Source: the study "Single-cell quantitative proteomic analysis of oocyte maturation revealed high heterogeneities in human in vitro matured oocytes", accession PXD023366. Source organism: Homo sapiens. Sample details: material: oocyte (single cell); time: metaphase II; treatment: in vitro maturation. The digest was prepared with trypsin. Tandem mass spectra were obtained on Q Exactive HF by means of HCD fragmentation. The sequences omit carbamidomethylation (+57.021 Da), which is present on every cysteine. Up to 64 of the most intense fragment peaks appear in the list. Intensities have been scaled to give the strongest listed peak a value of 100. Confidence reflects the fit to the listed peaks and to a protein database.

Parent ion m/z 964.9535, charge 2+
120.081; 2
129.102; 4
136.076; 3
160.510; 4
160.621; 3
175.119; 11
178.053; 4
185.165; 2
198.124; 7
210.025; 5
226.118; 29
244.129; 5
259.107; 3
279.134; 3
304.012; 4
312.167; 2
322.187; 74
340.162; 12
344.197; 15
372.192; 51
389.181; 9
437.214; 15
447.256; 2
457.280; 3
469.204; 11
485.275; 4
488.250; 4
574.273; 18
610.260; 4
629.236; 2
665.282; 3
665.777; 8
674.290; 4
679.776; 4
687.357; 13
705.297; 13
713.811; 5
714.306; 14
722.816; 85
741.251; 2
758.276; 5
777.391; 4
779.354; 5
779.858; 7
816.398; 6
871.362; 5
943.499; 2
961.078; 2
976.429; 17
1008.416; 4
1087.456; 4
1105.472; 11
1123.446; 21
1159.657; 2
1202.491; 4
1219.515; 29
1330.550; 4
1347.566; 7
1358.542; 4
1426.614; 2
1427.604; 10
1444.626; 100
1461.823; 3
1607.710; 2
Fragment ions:
120.081	imm F
175.119	y1
198.124	int(PQ-CO)
226.118	int(PQ)
259.107	b2
322.187	y2
340.162	int(PQN)
344.197	a3
372.192	b3
437.214	y3
457.280	a4
469.204	int(PQNE)
485.275	b4
574.273	y4
610.260	y9^2
629.236	int(PQNEC)
665.282	y10-H2O^2
665.777	y10-NH3^2
674.290	y10^2
687.357	y5
713.811	y11-H2O^2
714.306	y11-NH3^2
722.816	y11^2
758.276	int(PQNECE)
779.354	y12^2
779.858	y12^2 iso1
816.398	y6
976.429	y7
1087.456	y8-H2O
1105.472	y8
1202.491	y9-NH3
1219.515	y9
1330.550	y10-NH3
1347.566	y10
1426.614	y11-H2O
1427.604	y11-NH3
1444.626	y11
1607.710	b13
Call: [Gln->pyro-Glu]-QFLLPQNECELHDFR (prob. 99%)
Theoretical neutral mass: 1927.8887 Da | Bond coverage: 13 of 14 | Residues the ladder does not order: Q1-F2